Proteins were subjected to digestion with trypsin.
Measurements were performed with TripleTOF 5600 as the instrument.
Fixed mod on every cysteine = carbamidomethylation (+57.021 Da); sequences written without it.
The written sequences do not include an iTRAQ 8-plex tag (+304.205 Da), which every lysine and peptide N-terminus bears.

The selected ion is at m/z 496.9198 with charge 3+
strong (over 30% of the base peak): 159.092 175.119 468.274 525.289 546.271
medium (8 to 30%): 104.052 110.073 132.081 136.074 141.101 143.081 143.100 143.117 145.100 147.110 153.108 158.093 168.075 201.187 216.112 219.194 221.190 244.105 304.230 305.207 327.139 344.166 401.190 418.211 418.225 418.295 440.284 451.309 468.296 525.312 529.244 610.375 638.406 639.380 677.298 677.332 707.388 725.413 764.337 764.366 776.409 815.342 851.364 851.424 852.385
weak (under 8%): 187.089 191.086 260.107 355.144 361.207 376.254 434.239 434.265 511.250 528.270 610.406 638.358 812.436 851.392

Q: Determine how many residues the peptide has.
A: Residues: 10.

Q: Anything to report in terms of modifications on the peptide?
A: No.

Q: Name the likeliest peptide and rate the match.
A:
* YGLSSMQGWR: 99%

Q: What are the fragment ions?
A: 175.119 (y1 +R); 361.207 (y2 +W); 418.225 (y3 +G); 546.271 (y4 +Q); 677.332 (y5 +M); 764.337 (y6 +S); 851.392 (y7 +S); 511.250 (y9^2 +GL); 468.274 (b1 +Y); 525.289 (b2 +G); 638.358 (b3 +L); 725.413 (b4 +S); 812.436 (b5 +S); 158.093 (y1-NH3); 344.166 (y2-NH3); 401.190 (y3-NH3); 528.270 (y4-H2O); 529.244 (y4-NH3); 707.388 (b4-H2O); 440.284 (a1); 610.375 (a3); 216.112 (int(GW-CO)); 244.105 (int(GW)); 260.107 (int(MQ)); 104.052 (Imm-M); 136.074 (Imm-Y); 159.092 (Imm-W)

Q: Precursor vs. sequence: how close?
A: The calculated m/z equals 496.9239; accordingly, the error equals -8.2 ppm.

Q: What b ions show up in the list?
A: b1, b2, b3, b4 and b5.

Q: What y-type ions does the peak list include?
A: y1, y2, y3, y4, y5, y6, y7 and y9.

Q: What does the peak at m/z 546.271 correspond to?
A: m/z 546.271 is y4: the last 4 residues (QGWR), charge 1+.